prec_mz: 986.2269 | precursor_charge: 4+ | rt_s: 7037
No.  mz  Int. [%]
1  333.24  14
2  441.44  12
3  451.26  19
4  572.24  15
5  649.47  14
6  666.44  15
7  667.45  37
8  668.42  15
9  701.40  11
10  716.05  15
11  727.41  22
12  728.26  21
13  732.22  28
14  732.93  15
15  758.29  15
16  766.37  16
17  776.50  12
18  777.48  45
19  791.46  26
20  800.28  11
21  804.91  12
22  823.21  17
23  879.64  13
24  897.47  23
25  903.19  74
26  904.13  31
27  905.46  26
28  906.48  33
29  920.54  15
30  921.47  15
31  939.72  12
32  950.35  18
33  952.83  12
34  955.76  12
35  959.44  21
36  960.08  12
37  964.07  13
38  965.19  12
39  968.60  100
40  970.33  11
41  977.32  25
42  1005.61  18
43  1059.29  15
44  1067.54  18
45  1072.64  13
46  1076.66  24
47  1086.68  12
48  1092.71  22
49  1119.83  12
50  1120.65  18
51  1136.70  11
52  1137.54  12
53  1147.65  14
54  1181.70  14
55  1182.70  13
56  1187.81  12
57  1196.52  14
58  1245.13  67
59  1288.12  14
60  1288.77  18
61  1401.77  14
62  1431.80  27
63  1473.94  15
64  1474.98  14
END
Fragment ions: y1 451.26, y3 667.45, y4 766.37, y5(2+) 441.44, y10(2+) 727.41, b17(2+) 921.47, b26(2+) 1473.94, b11(2+) or y3-18 649.47, b20(2+) or y29(3+) 1136.70, y3 isotope 668.42
Leading candidate: [TMTpro]-ASAGHAVSIAQDDAGADDWETDPDFVNDVSEK[TMTpro] selected as M+1, about even, 50% or [TMTpro]-ASAGHAVSIAQ[Deamidated]DDAGADDWETDPDFVNDVSEK[TMTpro], less likely, 25%
Deamidation and a 13C precursor both add about 1 Da.

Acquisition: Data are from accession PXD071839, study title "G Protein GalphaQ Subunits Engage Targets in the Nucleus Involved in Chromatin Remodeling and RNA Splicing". Species sampled: Homo sapiens. Proximity labeling screen to identify signaling partners of the G protein alpha subunit Galphaq in HEK293A cells using TurboID fused to wild-type or constitutively active (Q209L) Galphaq, with a plasma membrane-targeted TurboID-CaaX as a non-specific control, each in triplicate. Biotinylated proteins were captured by streptavidin and quantified by TMT10plex multiplexed LC-MS/MS. Sample conditions: strain: HEK293A; material: cells; extract: streptavidin pulldown of biotinylated proteins; multiplexed conditions: Galphaq(Q209L)-TurboID, Galphaq(wild type)-TurboID, TurboID-CaaX control. The digesting enzyme was trypsin. Fragmentation was carried out by CID, with Orbitrap Fusion as the instrument. The fragment scans are low resolution (about ±0.5 m/z).